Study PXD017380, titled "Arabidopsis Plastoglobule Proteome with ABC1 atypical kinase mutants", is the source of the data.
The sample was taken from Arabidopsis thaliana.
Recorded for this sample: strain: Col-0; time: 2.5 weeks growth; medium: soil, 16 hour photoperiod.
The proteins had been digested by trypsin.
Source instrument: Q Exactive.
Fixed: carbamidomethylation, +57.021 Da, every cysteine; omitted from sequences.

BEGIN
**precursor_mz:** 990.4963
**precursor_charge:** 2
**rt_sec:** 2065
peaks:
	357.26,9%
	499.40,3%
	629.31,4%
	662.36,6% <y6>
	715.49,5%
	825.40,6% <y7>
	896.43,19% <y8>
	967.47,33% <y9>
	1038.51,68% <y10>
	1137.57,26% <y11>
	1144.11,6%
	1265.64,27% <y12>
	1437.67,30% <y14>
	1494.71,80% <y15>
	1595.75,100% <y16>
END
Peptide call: LTGITGGDQVAAAM[Dioxidation]GIYGPR (prob. 85%); or another sequence or form (prob. 15%)
Molecular formula: C84H138N24O29S | Precursor error: -0.1 ppm | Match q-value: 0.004 | Source protein: Sedoheptulose-1,7-bisphosphatase, chloroplastic (At3g55800, P46283) | Organism: Arabidopsis thaliana | Measured neutral mass: 1978.978 Da | Order not shown by the fragments: L1-I4, G7-D8, G15-R20